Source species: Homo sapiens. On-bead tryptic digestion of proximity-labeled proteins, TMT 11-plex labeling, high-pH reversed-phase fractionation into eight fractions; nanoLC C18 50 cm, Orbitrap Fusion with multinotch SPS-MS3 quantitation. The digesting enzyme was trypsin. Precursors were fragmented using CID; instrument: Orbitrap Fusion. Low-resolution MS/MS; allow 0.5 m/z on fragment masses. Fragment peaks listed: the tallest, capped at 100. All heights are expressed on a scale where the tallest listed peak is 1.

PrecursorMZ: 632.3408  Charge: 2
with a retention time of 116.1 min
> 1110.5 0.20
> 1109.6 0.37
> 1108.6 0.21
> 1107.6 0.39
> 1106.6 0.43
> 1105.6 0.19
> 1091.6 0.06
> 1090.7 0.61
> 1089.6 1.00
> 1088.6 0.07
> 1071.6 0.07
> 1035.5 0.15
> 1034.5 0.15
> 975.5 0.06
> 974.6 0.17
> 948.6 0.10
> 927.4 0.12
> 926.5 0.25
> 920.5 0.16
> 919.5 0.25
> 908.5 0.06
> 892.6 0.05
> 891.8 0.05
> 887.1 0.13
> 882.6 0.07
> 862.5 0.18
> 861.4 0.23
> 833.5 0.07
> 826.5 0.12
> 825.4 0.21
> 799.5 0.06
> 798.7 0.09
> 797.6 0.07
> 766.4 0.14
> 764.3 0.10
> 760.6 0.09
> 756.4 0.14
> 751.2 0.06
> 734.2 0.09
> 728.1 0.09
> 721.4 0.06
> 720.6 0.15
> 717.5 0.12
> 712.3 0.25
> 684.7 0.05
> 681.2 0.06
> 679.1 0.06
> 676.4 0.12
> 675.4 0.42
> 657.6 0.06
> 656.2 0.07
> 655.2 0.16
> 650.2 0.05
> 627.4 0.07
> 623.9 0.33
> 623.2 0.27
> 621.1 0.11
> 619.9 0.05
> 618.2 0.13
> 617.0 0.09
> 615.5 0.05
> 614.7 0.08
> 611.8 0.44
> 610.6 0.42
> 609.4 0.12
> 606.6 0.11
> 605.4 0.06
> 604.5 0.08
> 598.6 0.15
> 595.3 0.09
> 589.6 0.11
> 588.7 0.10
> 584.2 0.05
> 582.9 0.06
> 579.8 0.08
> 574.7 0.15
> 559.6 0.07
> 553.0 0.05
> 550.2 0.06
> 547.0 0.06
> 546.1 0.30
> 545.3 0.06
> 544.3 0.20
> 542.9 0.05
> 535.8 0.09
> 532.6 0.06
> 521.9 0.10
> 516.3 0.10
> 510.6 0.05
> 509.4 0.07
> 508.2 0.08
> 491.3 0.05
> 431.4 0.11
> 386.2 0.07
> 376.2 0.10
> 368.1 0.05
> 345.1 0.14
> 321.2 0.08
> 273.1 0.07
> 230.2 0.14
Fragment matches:
1089.6,b7
1090.7,b7 isotope
675.4,b4
861.4,b5
544.3,b3
974.6,b6
676.4,b4 isotope
516.3,a3
273.1,y2-NH3
386.2,y3-NH3
1071.6,b7-H2O
975.5,b6 isotope
545.3,b3 isotope
Match: [+229.1629]-SNIMWLDR (confidence 0.98)
Elemental formula: C53[13C]4H91N14[15N]O15S
Error: +2.1 ppm
Explained intensity: 23%
Backbone bonds with an ion: 5 of 7
Source protein: Immunoglobulin superfamily member 3 (IGSF3, O75054)
Protein positions: 458-465
Order not fixed by the main ion series: S1-I3